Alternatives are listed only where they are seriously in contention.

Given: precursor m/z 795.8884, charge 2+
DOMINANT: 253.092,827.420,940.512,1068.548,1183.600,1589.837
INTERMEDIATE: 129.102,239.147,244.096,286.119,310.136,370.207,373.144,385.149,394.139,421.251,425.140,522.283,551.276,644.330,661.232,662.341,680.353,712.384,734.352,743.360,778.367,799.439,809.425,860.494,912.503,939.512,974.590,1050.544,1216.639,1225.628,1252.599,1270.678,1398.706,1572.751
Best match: DHLRASFLQDSQSS
How sure: secure
Modifications: none | Bond coverage: 10 of 13 | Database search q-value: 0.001 | Source protein: Macrophage-expressed gene 1 protein (MPEG1, Q2M385) | Organism: Homo sapiens | Order taken from the database: D1-H2, A5-S6, S11-Q12
Fragment annotation: b10+ (1183.600); b8+ (940.512); b9+ (1068.548); b2+ (253.092); b7+ (827.420); a7+ (799.439); b13++ (743.360); a8+ (912.503); b6+ (680.353); b6-H2O+ (662.341); b12+ (1398.706); y11+ (1225.628); internal QD (244.096); b9-H2O+ (1050.544); b7-H2O+ (809.425); b13-H2O++ (734.352); b4+ (522.283); b11-H2O+ (1252.599)

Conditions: The sample was sourced from Homo sapiens. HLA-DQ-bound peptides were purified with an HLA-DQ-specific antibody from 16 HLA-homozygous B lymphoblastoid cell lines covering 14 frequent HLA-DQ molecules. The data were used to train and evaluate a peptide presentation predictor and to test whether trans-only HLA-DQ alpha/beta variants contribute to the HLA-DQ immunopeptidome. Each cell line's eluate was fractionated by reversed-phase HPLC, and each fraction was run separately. The sample: run type: fraction series; strain: IHW09013; material: HLA-homozygous B lymphoblastoid cells; medium: RPMI with 15% fetal bovine serum and sodium pyruvate; extract: HLA-DQ-bound peptides (SPVL3 antibody affinity eluate); fraction: RP-HPLC fraction 19. No protease step here; the peptides were measured undigested. The instrument was TripleTOF 5600.